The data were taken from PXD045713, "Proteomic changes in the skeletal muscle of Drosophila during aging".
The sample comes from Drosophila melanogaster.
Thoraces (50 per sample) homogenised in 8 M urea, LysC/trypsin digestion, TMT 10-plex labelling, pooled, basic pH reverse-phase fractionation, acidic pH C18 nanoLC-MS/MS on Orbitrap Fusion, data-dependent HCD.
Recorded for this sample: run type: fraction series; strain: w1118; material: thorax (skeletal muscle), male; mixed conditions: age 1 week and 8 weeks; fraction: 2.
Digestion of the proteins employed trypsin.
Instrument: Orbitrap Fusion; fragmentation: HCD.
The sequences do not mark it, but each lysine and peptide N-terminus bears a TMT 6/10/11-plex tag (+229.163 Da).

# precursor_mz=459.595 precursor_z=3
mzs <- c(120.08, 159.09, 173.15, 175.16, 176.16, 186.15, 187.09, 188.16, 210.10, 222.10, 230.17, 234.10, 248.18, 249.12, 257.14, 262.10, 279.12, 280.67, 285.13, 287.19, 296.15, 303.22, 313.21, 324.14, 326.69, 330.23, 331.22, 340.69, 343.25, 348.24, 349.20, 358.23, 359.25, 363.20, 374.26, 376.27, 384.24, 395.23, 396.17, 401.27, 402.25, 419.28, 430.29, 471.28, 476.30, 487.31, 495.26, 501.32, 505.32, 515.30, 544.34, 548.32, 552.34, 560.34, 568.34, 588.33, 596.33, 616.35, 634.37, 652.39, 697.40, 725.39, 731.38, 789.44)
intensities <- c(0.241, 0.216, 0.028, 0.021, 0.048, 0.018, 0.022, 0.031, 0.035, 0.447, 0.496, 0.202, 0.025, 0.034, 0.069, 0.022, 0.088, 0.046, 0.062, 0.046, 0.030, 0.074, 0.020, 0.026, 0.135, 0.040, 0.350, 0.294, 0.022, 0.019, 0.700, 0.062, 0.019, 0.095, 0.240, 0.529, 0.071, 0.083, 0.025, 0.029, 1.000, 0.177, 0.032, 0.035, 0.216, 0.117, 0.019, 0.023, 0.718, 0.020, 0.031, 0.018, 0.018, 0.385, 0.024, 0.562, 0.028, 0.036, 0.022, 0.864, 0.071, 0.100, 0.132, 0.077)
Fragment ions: 120.08 -> imm. F; 159.09 -> imm. W; 230.17 -> cleaved tag; 257.14 -> internal HF-CO; 285.13 -> internal HF; 296.15 -> internal WH-CO; 303.22 -> a1; 324.14 -> internal WH; 331.22 -> b1; 359.25 -> y1-NH3; 363.20 -> b4++; 374.26 -> a2; 376.27 -> y1; 384.24 -> b2-H2O; 395.23 -> y4++; 402.25 -> b2; 487.31 -> y2-H2O; 505.32 -> y2; 560.34 -> a3; 588.33 -> b3; 634.37 -> y3-H2O; 652.39 -> y3; 697.40 -> a4; 725.39 -> b4; 789.44 -> y4
Assignment: TAWHFEK (prob. 0.99)
Formula: C60[13C]8H99N13[15N]2O15
Share of listed intensity explained: 67%
Bond coverage: 6 of 6
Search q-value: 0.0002
Protein: Eukaryotic translation initiation factor 2 subunit 1 (eIF2alpha, P41374)
Taxon: Drosophila melanogaster
Observed mass: 1375.763 Da
Residues whose order the peaks leave open: none